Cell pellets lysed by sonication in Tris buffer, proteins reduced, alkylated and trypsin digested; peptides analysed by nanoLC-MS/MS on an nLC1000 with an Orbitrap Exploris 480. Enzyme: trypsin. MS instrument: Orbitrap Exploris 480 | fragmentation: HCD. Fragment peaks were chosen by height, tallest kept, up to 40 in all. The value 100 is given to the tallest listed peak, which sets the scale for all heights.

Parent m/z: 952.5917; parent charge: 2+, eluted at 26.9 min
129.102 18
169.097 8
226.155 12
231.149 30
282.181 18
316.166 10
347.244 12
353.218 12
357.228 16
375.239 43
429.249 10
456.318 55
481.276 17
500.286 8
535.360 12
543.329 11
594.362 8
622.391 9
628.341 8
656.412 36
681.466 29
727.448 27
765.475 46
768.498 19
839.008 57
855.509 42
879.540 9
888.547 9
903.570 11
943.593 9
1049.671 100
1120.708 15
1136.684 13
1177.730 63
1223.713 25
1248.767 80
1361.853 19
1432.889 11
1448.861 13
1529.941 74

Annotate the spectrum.
456.32: y4; 681.47: y6 +PK; 768.50: y7 +S; 1049.67: y10 +PAL; 1120.71: y11 +A; 1177.73: y12 +G; 1248.77: y13 +A; 1361.85: y14 +I; 1432.89: y15 +A; 1529.94: y16 +P; 765.48: y16(2+); 839.01: y17(2+) +F; 888.55: y18(2+) +V; 375.24: b3 +KVF; 543.33: b5 +PA; 656.41: b6 +I; 727.45: b7 +A; 855.51: b9 +GA; 1136.68: b12 +PAL; 1223.71: b13 +S; 1448.86: b15 +PK; 879.54: b18(2+) +PLV; 129.10: y1-18; 357.23: b3-18; 347.24: a3; 943.59: parent-18(2+); 169.10: internal-PA; 226.16: internal-PK; 282.18: internal-PAI; 316.17: internal-FPA; 353.22: internal-PAIA; 429.25: internal-FPAI; 481.28: internal-PAIAGA; 535.36: internal-PKPLV; 594.36: internal-PALSPK

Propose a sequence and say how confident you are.
* KVFPAIAGAPALSPKPLVK | near certain, 99%

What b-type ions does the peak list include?
b3, b5, b6, b7, b9, b12, b13, b15 and b18.

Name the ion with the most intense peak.
The peak at m/z 1049.671 is y10: the last 10 residues (PALSPKPLVK), charge 1+.

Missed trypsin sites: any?
1: after K1.